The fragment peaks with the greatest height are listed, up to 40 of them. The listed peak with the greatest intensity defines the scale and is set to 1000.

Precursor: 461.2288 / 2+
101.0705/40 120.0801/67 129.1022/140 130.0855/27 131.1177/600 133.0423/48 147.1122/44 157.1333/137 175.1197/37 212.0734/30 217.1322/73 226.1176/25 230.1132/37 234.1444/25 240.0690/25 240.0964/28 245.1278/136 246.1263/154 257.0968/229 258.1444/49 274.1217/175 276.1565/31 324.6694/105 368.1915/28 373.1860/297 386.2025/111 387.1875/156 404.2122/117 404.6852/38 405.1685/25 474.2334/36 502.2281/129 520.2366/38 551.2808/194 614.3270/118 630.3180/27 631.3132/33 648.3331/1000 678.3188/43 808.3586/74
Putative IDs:
- LC[Carbamidomethyl]PFQEK (0.99)
Modifications: carbamidomethylation on C2; Elemental formula: C41H64N10O12S; Calculated mass: 920.4426 Da; Matched intensity: 68%; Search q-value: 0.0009; Observed mass: 920.443 Da; Residues the ladder does not order: none
Assigned peaks:
101.0705/40 [immonium Q] 120.0801/67 [immonium F] 129.1022/140 [y_1-H2O] 130.0855/27 [y_1-NH3] 131.1177/600 [none] 133.0423/48 [immonium C(cam)] 147.1122/44 [y_1] 157.1333/137 [none] 175.1197/37 [none] 212.0734/30 [none] 217.1322/73 [internal PF-CO] 226.1176/25 [none] 230.1132/37 [none] 234.1444/25 [none] 240.0690/25 [none] 240.0964/28 [none] 245.1278/136 [internal PF] 246.1263/154 [a_2] 257.0968/229 [none] 258.1444/49 [y_2-H2O] 274.1217/175 [b_2] 276.1565/31 [y_2] 324.6694/105 [y_5²⁺] 368.1915/28 [none] 373.1860/297 [internal PFQ] 386.2025/111 [y_3-H2O] 387.1875/156 [y_3-NH3] 404.2122/117 [y_3] 404.6852/38 [y_6²⁺] 405.1685/25 [none] 474.2334/36 [none] 502.2281/129 [internal PFQE] 520.2366/38 [none] 551.2808/194 [y_4] 614.3270/118 [none] 630.3180/27 [y_5-H2O] 631.3132/33 [none] 648.3331/1000 [y_5] 678.3188/43 [none] 808.3586/74 [y_6]

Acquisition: The study provides deep proteomes of cell line models used in SARS-CoV-2 research (Calu-3, Caco-2, ACE2-transfected A549, Vero E6) and follows proteome changes upon SARS-CoV-2 infection of Vero E6 cells. It also builds spectral libraries for DIA and PRM assays of viral proteins. Digestion enzyme: trypsin. Instrument: Orbitrap Fusion Lumos.